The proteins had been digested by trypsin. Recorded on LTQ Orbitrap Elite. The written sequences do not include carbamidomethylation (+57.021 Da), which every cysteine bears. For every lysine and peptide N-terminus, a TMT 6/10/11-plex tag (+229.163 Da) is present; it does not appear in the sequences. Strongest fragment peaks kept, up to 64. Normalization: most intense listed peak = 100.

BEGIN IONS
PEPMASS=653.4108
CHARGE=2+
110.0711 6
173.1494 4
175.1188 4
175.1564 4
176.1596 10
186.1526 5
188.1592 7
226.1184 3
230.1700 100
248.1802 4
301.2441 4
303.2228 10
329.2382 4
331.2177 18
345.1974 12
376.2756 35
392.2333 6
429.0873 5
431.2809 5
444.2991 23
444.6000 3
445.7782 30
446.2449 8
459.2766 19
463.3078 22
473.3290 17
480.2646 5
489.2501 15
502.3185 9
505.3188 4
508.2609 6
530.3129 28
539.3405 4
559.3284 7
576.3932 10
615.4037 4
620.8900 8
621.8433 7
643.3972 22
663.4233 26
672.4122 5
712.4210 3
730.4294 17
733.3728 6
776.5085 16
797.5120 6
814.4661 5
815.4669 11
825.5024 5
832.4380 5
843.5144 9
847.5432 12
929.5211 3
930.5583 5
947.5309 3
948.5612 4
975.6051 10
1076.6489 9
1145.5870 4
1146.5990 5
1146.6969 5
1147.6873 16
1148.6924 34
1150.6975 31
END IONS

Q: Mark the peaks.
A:
y1+ +K	376.2756
y2+ +S	463.3078
y3+ +I	576.3932
y4+ +S	663.4233
y5+ +I	776.5085
y6+ +A	847.5432
y7+ +Q	975.6051
b1+ +T	331.2177
b2+ +Q	459.2766
b3+ +A	530.3129
b4+ +I	643.3972
b5+ +S	730.4294
b6+ +I	843.5144
b5-H2O+	712.4210
b6-H2O+	825.5024
a1+	303.2228
a2+	431.2809
a3+	502.3185
a4+	615.4037
whole tag	230.1700

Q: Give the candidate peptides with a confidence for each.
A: TQAISISK
Posterior probability: 99%

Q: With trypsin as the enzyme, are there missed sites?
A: No missed sites.